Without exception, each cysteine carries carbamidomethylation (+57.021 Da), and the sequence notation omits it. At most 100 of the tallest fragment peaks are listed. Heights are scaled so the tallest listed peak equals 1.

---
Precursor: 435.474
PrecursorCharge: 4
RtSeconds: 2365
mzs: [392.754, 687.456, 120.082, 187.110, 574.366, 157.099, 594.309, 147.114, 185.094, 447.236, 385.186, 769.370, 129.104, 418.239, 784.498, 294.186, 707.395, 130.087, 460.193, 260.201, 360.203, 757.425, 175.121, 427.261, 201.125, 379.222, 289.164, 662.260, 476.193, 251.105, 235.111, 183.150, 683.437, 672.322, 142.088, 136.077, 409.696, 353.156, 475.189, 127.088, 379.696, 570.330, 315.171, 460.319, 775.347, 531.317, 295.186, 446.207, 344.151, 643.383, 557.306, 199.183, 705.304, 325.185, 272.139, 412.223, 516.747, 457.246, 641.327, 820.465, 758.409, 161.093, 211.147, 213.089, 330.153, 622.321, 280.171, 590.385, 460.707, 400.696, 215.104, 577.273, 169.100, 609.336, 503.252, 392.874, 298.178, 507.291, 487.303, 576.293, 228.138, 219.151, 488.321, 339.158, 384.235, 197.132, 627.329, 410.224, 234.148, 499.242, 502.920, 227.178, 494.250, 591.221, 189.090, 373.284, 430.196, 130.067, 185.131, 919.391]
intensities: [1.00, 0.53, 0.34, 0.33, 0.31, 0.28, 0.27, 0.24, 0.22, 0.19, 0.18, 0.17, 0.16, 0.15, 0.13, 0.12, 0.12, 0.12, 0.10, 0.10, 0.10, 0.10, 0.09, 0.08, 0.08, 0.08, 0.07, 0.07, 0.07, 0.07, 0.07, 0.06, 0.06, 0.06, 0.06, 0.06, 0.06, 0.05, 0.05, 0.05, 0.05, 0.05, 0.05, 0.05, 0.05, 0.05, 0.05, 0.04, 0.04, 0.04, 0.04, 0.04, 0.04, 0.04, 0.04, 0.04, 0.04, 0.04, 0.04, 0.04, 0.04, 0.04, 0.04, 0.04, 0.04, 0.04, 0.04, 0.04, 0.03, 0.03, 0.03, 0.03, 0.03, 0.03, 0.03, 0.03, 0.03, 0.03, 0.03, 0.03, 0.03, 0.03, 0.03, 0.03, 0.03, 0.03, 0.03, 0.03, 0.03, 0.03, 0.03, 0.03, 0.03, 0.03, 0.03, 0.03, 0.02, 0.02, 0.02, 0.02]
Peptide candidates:
1. DVEDHSVHLLFSANR (almost certain)
Mods: none | Elemental formula: C75H115N23O25 | Theoretical neutral mass: 1737.8434 Da | Share of listed intensity explained: 22% | Bond coverage: 9 of 14 | Observed mass: 1737.867 Da
Explained peaks:
120.082  immonium F
175.121  y1
187.110  a2
215.104  b2
272.139  y2-NH3
289.164  y2
344.151  b3
360.203  y3
447.236  y4
460.193  b8++
516.747  b9++
576.293  y5-H2O
577.273  y5-NH3
594.309  y5
707.395  y6
820.465  y7
919.391  b8

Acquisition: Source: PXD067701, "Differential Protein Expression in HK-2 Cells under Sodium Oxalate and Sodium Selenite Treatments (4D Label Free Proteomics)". In terms of species, the sample is from Homo sapiens. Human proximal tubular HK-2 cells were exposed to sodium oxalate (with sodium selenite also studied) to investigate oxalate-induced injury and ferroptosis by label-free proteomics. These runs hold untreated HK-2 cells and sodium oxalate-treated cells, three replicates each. Sample details: strain: HK-2; material: cells; treatment: sodium oxalate. Enzyme: trypsin. Data were collected with HCD fragmentation on Q Exactive.